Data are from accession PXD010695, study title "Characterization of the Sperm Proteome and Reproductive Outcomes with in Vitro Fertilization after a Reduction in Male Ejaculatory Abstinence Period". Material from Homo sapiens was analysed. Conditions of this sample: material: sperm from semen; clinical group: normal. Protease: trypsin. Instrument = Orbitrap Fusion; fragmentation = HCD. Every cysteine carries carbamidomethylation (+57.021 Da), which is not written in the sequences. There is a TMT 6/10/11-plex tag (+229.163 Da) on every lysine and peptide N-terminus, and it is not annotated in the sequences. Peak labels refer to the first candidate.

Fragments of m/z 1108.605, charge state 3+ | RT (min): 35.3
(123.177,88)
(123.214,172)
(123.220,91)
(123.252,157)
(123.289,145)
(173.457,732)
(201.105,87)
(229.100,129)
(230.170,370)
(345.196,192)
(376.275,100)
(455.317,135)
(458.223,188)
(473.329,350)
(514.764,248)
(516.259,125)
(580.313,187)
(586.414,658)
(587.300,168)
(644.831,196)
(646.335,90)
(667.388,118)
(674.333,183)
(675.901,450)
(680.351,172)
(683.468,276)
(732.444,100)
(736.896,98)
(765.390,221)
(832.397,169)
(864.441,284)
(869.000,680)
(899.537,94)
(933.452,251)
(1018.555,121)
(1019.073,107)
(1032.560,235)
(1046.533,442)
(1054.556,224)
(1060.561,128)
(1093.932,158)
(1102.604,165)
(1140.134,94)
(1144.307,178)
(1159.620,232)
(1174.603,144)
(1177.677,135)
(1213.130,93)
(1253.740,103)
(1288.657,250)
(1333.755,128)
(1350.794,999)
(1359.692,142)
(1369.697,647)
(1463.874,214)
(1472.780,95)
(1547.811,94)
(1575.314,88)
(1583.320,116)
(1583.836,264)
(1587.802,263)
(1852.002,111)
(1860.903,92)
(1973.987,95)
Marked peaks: y3 +KPL 586.414; y6 +PTD 899.537; y9 +PTR 1253.740; y10 +P 1350.794; y10(2+) 675.901; y11 +L 1463.874; y11(2+) 732.444; y13(2+) +CI 869.000; y14 +D 1852.002; b1 +D 345.196; b3 +GN 516.259; b4 +A 587.300; b5 +S 674.333; b7 +GT 832.397; b8 +T 933.452; b9 +L 1046.533; b10 +L 1159.620; b11 +E 1288.657; b12 +A 1359.692; b13 +L 1472.780; b14 +D 1587.802; b16 +CI 1860.903; b17 +L 1973.987; b21(2+) 1213.130; b24(2+) +PTD 1369.697; y10-NH3 1333.755; y10-NH3(2+) 667.388; a5 646.335; p-H2O(3+) 1102.604; int KP 455.317; whole tag 230.170
Leading candidate: DGNASGTTLLEALDCILPPTRPTDKPL, probability 99%
PTMs: only the fixed ones | Formula: C139[13C]8H245N35[15N]2O47S | Backbone bonds with an ion: 17 of 26 | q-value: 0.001 | Specificity: one end was not made by the enzyme | Order taken from the database: G2-N3, G6-T7, C15-I16, P19-R21, P22-D24, K25-L27